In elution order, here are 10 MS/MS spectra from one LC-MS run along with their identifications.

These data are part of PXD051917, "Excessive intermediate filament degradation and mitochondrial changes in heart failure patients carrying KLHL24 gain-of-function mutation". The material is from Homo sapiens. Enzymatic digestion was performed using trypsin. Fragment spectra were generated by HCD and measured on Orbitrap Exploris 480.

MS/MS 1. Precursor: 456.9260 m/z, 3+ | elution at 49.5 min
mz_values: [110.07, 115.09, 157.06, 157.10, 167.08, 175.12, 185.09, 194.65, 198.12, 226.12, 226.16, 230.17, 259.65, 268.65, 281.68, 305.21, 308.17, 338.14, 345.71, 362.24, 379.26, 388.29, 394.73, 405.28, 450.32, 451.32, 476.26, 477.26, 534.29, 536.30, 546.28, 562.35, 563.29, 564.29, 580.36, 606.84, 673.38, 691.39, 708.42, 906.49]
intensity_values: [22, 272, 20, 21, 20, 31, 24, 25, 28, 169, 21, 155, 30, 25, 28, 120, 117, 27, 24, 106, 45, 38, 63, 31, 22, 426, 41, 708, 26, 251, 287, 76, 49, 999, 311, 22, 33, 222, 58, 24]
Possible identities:
1. (+304.21)-GDSPQEK(+304.21) 0.99
Matched intensity: 79% | Protein match: Transcription factor A, mitochondrial (TFAM, Q00059) | Residues whose order the peaks leave open: none
Ions assigned: y1 +K(+304.21) 451.32; y1++ 226.16; y2 +E 580.36; y3 +Q 708.42; b1 +(+304.21)-G 362.24; b2 +D 477.26; b3 +S 564.29; y2-H2O 562.35; y2-H2O++ 281.68; y3-NH3 691.39; y3-H2O++ 345.71; y4-NH3++ 394.73; b3-H2O 546.28; a3 536.30; internal SP-CO 157.10; internal SP-H2O 167.08; internal SP 185.09; internal PQ-CO 198.12; internal PQ 226.12; cleaved tag 305.21

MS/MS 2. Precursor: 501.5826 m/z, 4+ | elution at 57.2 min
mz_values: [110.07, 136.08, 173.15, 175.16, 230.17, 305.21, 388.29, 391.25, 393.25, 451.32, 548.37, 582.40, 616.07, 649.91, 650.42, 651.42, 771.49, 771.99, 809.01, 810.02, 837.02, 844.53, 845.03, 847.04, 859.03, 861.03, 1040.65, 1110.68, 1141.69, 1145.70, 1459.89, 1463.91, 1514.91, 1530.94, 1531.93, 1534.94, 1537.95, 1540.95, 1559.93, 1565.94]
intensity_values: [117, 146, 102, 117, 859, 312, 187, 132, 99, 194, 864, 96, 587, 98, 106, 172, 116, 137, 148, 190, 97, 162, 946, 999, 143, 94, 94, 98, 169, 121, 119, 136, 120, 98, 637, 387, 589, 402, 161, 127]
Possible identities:
1. (+304.21)-K(+304.21)AGGTK(+304.21)PK(+304.21) 0.90
Matched intensity: 13% | Protein match: Histone H1.2 (H1-2, P16403) | Residues whose order the peaks leave open: K1-K6
Ions assigned: y1 +K(+304.21) 451.32; y2 +P 548.37; cleaved tag 305.21

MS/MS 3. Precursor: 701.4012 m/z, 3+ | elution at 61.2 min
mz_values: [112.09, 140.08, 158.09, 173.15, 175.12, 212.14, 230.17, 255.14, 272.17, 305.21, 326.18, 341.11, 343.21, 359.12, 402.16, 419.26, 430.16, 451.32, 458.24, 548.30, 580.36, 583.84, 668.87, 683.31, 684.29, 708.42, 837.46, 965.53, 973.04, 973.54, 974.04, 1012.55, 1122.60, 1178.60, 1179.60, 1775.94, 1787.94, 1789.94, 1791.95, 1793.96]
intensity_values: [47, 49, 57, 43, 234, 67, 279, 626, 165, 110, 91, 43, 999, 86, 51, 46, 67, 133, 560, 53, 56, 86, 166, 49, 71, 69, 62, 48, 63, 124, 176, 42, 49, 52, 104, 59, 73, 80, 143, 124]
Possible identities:
1. (+304.21)-NEK(+304.21)GEVEQEK(+304.21) 0.90
Matched intensity: 12% | Protein match: Plasma membrane calcium-transporting ATPase 4 (ATP2B4, P23634) | Residues whose order the peaks leave open: G4-E5
Ions assigned: y1 +K(+304.21) 451.32; y2 +E 580.36; y3 +Q 708.42; y4 +E 837.46; y7 +GEV 1122.60; b1 +(+304.21)-N 419.26; b2 +E 548.30; b5++ +K(+304.21)GE 583.84; cleaved tag 305.21

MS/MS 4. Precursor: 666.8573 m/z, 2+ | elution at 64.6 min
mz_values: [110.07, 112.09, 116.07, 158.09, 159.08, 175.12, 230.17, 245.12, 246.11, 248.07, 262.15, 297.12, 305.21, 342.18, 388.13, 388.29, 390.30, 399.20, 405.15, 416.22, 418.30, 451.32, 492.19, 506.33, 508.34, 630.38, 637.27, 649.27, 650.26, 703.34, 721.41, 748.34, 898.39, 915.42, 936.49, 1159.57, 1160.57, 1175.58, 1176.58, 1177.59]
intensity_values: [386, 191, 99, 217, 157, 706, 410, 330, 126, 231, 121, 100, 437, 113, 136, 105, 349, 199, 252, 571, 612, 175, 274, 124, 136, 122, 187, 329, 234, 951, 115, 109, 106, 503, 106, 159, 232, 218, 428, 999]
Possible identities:
1. (+304.21)-LPDTGEGPSR 0.99
Matched intensity: 50% | Protein match: Tensin-3 (TNS3, Q68CZ2) | Residues whose order the peaks leave open: P2-D3, T4-E6, G7-P8
Ions assigned: y1 +R 175.12; y2 +S 262.15; y4 +GP 416.22; y7 +TGE 703.34; y9 +PD 915.42; b1 +(+304.21)-L 418.30; b3 +PD 630.38; y1-NH3 158.09; y2-NH3 245.12; y3-NH3 342.18; y4-NH3 399.20; y9-NH3 898.39; a1 390.30; internal TG 159.08; imm R-NH3 112.09; cleaved tag 305.21

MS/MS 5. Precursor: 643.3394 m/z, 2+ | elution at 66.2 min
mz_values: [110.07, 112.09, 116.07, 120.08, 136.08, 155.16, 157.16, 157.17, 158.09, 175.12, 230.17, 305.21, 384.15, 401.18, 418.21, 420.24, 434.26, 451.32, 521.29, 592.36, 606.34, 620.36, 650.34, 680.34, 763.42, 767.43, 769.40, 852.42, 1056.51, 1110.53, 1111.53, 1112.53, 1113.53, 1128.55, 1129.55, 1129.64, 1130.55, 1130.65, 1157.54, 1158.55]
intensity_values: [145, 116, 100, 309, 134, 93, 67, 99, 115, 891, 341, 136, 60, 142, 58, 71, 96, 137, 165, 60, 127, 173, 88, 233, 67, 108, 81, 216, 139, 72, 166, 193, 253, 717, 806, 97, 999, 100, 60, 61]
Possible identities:
1. (+304.21)-ESVFTNER 0.99
Matched intensity: 32% | Protein match: 18S rRNA (guanine-N(7))-methyltransferase (BUD23, O43709) | Residues whose order the peaks leave open: N6-E7
Ions assigned: y1 +R 175.12; y3 +NE 418.21; y7 852.42; b1 +(+304.21)-E 434.26; b2 +S 521.29; b3 +V 620.36; b4 +F 767.43; y1-NH3 158.09; y3-NH3 401.18; a3 592.36; imm R-NH3 112.09; imm F 120.08; cleaved tag 305.21

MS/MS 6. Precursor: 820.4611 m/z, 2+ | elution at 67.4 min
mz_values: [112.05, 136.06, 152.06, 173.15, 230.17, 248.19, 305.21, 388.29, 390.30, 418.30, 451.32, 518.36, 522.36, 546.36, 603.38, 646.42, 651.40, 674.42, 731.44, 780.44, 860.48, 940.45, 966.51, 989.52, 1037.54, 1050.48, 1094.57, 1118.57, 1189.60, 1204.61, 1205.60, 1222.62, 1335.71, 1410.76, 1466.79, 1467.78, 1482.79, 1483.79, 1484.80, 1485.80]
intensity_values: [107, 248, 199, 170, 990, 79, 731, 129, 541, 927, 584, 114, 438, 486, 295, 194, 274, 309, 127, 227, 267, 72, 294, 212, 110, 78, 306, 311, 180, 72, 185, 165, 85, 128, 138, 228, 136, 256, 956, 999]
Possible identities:
1. (+304.21)-LQGAGEEEAK(+304.21) 0.99
Matched intensity: 60% | Protein match: Ryanodine receptor 2 (RYR2, Q92736) | Residues whose order the peaks leave open: none
Ions assigned: y1 +K(+304.21) 451.32; y2 +A 522.36; y3 +E 651.40; y4 +E 780.44; y6 +GE 966.51; y7 +A 1037.54; y8 +G 1094.57; y9 +Q 1222.62; b1 +(+304.21)-L 418.30; b2 +Q 546.36; b3 +G 603.38; b4 +A 674.42; b5 +G 731.44; b6 +E 860.48; b7 +E 989.52; b8 +E 1118.57; b9 +A 1189.60; y9-H2O 1204.61; y9-NH3 1205.60; a1 390.30; a2 518.36; a4 646.42; cleaved tag 305.21

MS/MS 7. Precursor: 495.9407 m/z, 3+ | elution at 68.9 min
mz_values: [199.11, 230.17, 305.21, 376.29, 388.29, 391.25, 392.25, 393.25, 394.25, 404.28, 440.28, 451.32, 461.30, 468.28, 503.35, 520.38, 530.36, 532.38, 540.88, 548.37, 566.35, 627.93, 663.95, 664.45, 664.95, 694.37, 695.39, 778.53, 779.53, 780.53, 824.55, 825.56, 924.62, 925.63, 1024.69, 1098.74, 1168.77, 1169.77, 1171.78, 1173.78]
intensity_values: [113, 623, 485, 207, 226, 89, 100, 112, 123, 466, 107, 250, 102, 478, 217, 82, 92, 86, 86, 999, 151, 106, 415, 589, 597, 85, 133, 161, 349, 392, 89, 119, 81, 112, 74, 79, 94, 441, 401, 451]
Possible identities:
1. (+304.21)-YPEPEDK(+304.21) 0.90
Matched intensity: 17% | Protein match: NAD-dependent malic enzyme, mitochondrial (ME2, P23368) | Residues whose order the peaks leave open: P2-E3
Ions assigned: y1 +K(+304.21) 451.32; y2 +D 566.35; y3 +E 695.39; b1 +(+304.21)-Y 468.28; b3 +PE 694.37; a1 440.28; cleaved tag 305.21

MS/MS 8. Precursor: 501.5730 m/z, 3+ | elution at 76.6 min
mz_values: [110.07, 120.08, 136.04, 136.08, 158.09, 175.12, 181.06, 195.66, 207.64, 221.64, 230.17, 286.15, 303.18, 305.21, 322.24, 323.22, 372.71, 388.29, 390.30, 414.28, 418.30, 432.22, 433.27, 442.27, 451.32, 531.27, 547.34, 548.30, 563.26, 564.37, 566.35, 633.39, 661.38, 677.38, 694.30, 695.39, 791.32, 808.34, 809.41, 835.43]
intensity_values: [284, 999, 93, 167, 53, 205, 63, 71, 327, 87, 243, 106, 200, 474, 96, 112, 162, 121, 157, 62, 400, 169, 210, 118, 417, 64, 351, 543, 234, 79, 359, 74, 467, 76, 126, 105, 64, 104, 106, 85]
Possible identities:
1. (+304.21)-QDFNMMEQR 0.99
Matched intensity: 44% | Protein match: Gamma-adducin (ADD3, Q9UEY8) | Residues whose order the peaks leave open: none
Ions assigned: y1 +R 175.12; y2 +Q 303.18; y3 +E 432.22; y4 +M 563.26; y5 +M 694.30; y6 +N 808.34; b1 +(+304.21)-Q 433.27; b2 +D 548.30; b4 +FN 809.41; y1-NH3 158.09; y2-NH3 286.15; y6-NH3 791.32; b2-NH3 531.27; imm F 120.08; cleaved tag 305.21

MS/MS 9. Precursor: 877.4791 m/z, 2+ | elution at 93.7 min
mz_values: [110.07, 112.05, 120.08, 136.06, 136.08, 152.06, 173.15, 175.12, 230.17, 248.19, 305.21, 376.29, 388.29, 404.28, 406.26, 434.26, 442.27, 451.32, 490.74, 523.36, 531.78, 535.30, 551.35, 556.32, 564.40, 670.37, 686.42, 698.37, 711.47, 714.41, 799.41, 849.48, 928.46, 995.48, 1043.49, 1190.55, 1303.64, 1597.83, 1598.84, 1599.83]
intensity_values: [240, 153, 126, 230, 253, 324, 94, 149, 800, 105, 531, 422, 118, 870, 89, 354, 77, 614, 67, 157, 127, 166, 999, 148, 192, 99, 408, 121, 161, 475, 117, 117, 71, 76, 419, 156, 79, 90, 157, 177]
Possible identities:
1. (+304.21)-ETYTEDFIK(+304.21) 0.99
Matched intensity: 35% | Protein match: Small ribosomal subunit protein uS9m (MRPS9, P82933) | Residues whose order the peaks leave open: none
Ions assigned: y1 +K(+304.21) 451.32; y2 +I 564.40; y3 +F 711.47; b1 +(+304.21)-E 434.26; b2 +T 535.30; b3 +Y 698.37; b4 +T 799.41; b5 +E 928.46; b6 +D 1043.49; b7 +F 1190.55; b8 +I 1303.64; a1 406.26; a3 670.37; imm F 120.08; imm Y 136.08; cleaved tag 305.21

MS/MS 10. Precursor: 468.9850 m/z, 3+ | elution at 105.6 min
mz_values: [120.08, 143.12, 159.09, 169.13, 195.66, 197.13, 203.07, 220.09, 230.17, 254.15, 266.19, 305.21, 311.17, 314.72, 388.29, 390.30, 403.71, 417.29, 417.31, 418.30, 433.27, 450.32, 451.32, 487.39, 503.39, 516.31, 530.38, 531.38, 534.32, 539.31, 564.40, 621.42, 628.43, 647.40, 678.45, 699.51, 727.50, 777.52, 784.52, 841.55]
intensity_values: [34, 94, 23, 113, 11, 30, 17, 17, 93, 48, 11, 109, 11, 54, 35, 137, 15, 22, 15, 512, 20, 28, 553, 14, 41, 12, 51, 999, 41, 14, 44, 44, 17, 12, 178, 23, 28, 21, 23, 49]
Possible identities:
1. (+304.21)-ILPVGGIK(+304.21) 0.99
Matched intensity: 82% | Protein match: Lon protease homolog, mitochondrial (LONP1, P36776) | Residues whose order the peaks leave open: none
Ions assigned: y1 +K(+304.21) 451.32; y2 +I 564.40; y3 +G 621.42; y4 +G 678.45; y5 +V 777.52; b1 +(+304.21)-I 418.30; b2 +L 531.38; b3 +P 628.43; b4 +V 727.50; b5 +G 784.52; b6 +G 841.55; a1 390.30; a2 503.39; a4 699.51; internal PV-CO 169.13; internal PV 197.13; internal PVG 254.15; internal PVGG 311.17; cleaved tag 305.21